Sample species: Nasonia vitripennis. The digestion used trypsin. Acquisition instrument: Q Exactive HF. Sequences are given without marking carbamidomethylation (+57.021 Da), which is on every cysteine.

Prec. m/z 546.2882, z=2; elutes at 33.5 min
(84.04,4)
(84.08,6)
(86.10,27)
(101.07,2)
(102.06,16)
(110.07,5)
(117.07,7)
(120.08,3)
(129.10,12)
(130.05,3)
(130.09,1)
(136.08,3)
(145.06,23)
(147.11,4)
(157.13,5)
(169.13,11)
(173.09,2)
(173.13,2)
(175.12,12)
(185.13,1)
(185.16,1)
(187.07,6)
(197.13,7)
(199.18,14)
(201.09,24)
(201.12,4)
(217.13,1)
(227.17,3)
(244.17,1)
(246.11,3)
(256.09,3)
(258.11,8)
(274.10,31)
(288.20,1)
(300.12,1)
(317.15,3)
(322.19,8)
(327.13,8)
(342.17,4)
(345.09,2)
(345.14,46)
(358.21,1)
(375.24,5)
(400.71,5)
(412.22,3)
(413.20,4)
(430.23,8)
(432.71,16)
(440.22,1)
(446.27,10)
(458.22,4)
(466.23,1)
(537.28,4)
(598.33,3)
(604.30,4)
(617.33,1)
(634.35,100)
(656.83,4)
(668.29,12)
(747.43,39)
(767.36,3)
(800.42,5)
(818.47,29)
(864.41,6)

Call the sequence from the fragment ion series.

Precursor record: m/z 546.2882 | charge 2+ | neutral mass 1090.562 Da.

The y series goes from the C-terminus, and its starting value is water plus a proton (19.018):
y1 175.12: +156.10 = R
y2 288.20: +113.08 = L/I
y3 375.24: +87.04 = S
y4 446.27: +71.03 = A
y6 634.35: +188.08 = a gap that fits G + M, or S + T (order open)
y7 747.43: +113.08 = L/I
y8 818.47: +71.04 = A
From: last y ion; to: whole peptide (MH+); difference: 273.10 = a gap that fits C(+57.02) + L/I, or S + W (order open)

The b series goes from the N-terminus, and its starting value is a proton (1.007):
b2 145.06: +144.05 = a gap that fits G + S (order open)
b3 274.10: +129.04 = E
b4 345.14: +71.04 = A
b5 458.22: +113.08 = L/I

Putting the steps together: <144.05>EAL<188.08>ASLR. This is not a full sequence. L = Leu or Ile.

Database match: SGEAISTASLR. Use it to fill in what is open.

144.05 Da is SG, whose residues add up to 144.053.
188.08 Da is ST, whose residues add up to 188.080.
Calculated mass 1090.562 Da; observed 1090.562 Da.

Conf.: 99%
Ions assigned:
immonium E-H2O	84.04
immonium L/I	86.10
immonium E	102.06
a2	117.07
b2	145.06
internal-AI-CO	157.13
internal-TA	173.09
internal-IS-CO	173.13
y1	175.12
internal-AI	185.13
internal-GE	187.07
internal-EA	201.09
internal-IS	201.12
a3	246.11
b3-H2O	256.09
internal-GEA	258.11
b3	274.10
y2	288.20
a4	317.15
b4-H2O	327.13
b4	345.14
y3-NH3	358.21
y3	375.24
a5	430.23
b5-H2O	440.22
y4	446.27
b5	458.22
parent-H2O++	537.28
y6-NH3	617.33
y6	634.35
y7	747.43
y8	818.47